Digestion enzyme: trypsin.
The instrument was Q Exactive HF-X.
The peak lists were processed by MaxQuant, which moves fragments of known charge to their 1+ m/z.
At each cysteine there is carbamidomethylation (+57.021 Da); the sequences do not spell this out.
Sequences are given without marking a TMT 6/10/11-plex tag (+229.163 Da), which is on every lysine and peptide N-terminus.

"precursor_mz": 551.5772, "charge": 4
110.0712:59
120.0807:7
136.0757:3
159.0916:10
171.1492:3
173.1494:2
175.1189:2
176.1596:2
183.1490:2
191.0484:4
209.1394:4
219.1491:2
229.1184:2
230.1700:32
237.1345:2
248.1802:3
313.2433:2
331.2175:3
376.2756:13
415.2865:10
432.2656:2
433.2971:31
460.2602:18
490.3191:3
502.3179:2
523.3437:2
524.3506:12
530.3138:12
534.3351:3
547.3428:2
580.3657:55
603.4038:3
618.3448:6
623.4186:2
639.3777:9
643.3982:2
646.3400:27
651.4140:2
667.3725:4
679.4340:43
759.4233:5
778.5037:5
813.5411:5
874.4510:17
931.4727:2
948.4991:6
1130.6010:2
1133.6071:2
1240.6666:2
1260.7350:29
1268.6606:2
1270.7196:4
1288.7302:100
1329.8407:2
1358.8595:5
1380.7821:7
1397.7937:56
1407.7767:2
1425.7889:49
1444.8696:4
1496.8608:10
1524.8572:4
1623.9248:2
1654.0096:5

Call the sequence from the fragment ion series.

A precursor at m/z 551.5772 with charge 4+ means a neutral mass of 2202.280 Da.

y series | from C-terminus | start H2O + H+ (19.018):
y1 376.2756: +357.2578 = K(+229.16)
y2 433.2971: +57.0215 = G
y3 580.3657: +147.0686 = F
y4 679.4340: +99.0683 = V
y5 778.5037: +99.0697 = V
y? 1329.8407: +551.3370 = a gap that this step does not resolve
y? 1444.8696: +115.0289 = D
From: last y ion; to: whole peptide (MH+); difference: 758.42 = a gap that this step does not resolve

b ions in order from the N-terminus, measured from a proton (1.007):
b1 331.2175: +330.2102 = T with the terminal +229.16
b2 460.2602: +129.0427 = E
b3 646.3400: +186.0798 = W
b4 759.4233: +113.0833 = L/I
b5 874.4510: +115.0277 = D
b6 931.4727: +57.0217 = G
b7 1288.7302: +357.2575 = K(+229.16)
b8 1425.7889: +137.0587 = H
b9 1524.8572: +99.0683 = V
b10 1623.9248: +99.0676 = V
From the final b ion to the full peptide (MH+, water subtracted): 561.35 = a gap that this step does not resolve

The peptide that matches is TEWLDGKHVVFGK, with a calculated mass of 2202.277 Da. Note that the steps do not separate L from I.

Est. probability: 99%
Fragment assignments: 376.2756: y1, 433.2971: y2, 580.3657: y3, 679.4340: y4, 778.5037: y5, 1329.8407: y8, 1444.8696: y9, 331.2175: b1, 460.2602: b2, 646.3400: b3, 759.4233: b4, 874.4510: b5, 931.4727: b6, 1288.7302: b7, 1425.7889: b8, 1524.8572: b9, 1623.9248: b10, 415.2865: y2-H2O, 1270.7196: b7-H2O, 1407.7767: b8-H2O, 432.2656: a2, 618.3448: a3, 1260.7350: a7, 1397.7937: a8, 1496.8608: a9, 209.1394: int HV-CO, 229.1184: int LD, 237.1345: int HV, 530.3138: int DGK, 643.3982: int LDGK, 651.4140: int GKHV, 667.3725: int DGKH, 110.0712: imm. H, 120.0807: imm. F, 159.0916: imm. W, 230.1700: intact tag